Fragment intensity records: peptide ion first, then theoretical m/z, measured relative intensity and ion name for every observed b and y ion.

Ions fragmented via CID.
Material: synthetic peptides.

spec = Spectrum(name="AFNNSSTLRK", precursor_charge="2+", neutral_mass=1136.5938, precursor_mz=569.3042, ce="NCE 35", peaks=[
    (219.1128, 12, "b2"),
    (303.2139, 10, "y2"),
    (333.1557, 5, "b3"),
    (346.2085, 1, "y6^2+"),
    (403.2299, 9, "y7^2+"),
    (416.2980, 8, "y3"),
    (447.1987, 7, "b4"),
    (460.2514, 100, "y8^2+"),
    (496.2514, 4, "b9^2+"),
    (517.3456, 20, "y4"),
    (534.2307, 54, "b5"),
    (604.3777, 42, "y5"),
    (691.4097, 46, "y6"),
    (805.4526, 40, "y7"),
    (835.3945, 1, "b8"),
    (919.4955, 45, "y8"),
    (991.4955, 18, "b9")
])

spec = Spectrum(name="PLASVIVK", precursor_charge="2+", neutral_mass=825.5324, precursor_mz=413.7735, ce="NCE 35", peaks=[
    (147.1128, 4, "y1"),
    (211.1441, 23, "b2"),
    (246.1812, 4, "y2"),
    (282.1812, 6, "b3"),
    (359.2653, 2, "y3"),
    (369.2133, 1, "b4"),
    (458.3337, 2, "y4"),
    (468.2816, 2, "b5"),
    (545.3657, 10, "y5"),
    (581.3657, 6, "b6"),
    (616.4028, 100, "y6"),
    (680.4341, 2, "b7"),
    (729.4869, 20, "y7")
])

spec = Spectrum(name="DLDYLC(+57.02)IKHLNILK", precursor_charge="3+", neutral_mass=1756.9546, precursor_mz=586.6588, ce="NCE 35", peaks=[
    (229.1183, 5, "b2"),
    (344.1452, 4, "b3"),
    (511.2548, 3, "b8^2+"),
    (569.8419, 4, "y9^2+"),
    (626.3839, 11, "y10^2+"),
    (707.9156, 23, "y11^2+"),
    (737.4669, 3, "y6"),
    (765.4291, 100, "y12^2+"),
    (806.4318, 2, "b13^2+")
])